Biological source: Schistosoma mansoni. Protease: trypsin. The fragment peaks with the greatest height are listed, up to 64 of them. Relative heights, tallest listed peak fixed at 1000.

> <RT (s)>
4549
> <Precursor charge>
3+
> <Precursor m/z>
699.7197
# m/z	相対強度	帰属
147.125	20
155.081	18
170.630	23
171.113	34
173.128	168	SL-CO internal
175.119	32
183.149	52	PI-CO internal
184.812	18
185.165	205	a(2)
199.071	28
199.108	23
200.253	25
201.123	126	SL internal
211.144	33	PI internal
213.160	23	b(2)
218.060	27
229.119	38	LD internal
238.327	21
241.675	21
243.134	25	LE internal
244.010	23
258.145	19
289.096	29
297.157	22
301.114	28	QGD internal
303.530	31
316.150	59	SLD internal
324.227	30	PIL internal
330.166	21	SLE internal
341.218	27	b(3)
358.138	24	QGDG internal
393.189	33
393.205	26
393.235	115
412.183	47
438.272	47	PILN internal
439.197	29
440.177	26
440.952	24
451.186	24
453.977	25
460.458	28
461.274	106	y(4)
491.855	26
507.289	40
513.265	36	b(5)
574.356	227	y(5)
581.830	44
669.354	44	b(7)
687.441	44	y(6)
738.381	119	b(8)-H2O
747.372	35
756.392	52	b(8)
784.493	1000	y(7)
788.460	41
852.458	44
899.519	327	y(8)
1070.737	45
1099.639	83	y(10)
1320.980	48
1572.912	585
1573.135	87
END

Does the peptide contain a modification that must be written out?
No.

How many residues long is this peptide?
20 residues long.

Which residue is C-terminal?
K = lysine.

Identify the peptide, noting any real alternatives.
VIQGDGVSLESLDPILNSIK - 99%

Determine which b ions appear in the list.
b2, b3, b5, b7 and b8.

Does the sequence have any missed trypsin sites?
Zero missed sites.

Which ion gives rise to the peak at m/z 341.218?
m/z 341.218: b(3), the first 3 residues (VIQ), charge 1+.